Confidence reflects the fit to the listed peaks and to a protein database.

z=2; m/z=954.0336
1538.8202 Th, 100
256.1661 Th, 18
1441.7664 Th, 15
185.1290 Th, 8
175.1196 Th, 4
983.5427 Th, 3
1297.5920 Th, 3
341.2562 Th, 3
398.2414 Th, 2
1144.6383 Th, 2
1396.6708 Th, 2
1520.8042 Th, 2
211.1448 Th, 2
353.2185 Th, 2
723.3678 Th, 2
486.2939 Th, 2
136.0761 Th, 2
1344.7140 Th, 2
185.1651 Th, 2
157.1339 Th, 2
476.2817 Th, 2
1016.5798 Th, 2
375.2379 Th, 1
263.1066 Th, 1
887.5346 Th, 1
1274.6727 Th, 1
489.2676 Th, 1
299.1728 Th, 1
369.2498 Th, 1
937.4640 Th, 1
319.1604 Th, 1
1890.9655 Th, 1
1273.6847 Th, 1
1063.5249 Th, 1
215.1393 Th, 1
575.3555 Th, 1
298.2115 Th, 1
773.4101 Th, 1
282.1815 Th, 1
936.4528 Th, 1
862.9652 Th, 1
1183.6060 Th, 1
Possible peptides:
1. IAALPPAEQEQALVTTVR - 99%
PTMs: none
Calculated mass: 1906.0524 Da
Mass error: +0.1 ppm
Matched intensity: 83%
Cleavages seen: 13 of 17
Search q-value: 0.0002
Protein: Erythronolide synthase, modules 1 and 2 (eryA3, A0ABY3YTD1)
Taxon: Streptomyces rimosus
Residues whose order the peaks leave open: I1-A2, Q11-L13, T16-V17
Assigned peaks: [(157.13, "a2+"), (175.12, "y1+"), (185.13, "b2+"), (211.14, "internal LP"), (256.17, "b3+"), (282.18, "internal ALP"), (341.26, "a4+"), (353.22, "internal AALP"), (369.25, "b4+"), (375.24, "y3+"), (476.28, "y4+"), (575.36, "y5+"), (887.53, "y8+"), (1016.58, "y9+"), (1144.64, "y10+"), (1273.68, "y11+"), (1344.71, "y12+"), (1441.77, "y13+"), (1520.80, "y14-H2O+"), (1538.82, "y14+")]

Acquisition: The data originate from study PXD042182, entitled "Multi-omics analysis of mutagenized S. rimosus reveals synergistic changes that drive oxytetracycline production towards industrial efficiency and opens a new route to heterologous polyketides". Organism(s): Streptomyces rimosus subsp. rimosus. Sample details: material: cells. For digestion, trypsin was used. Instrument = Q Exactive HF. Processing: isotope clusters collapsed and converted to charge 1; other peaks left as measured.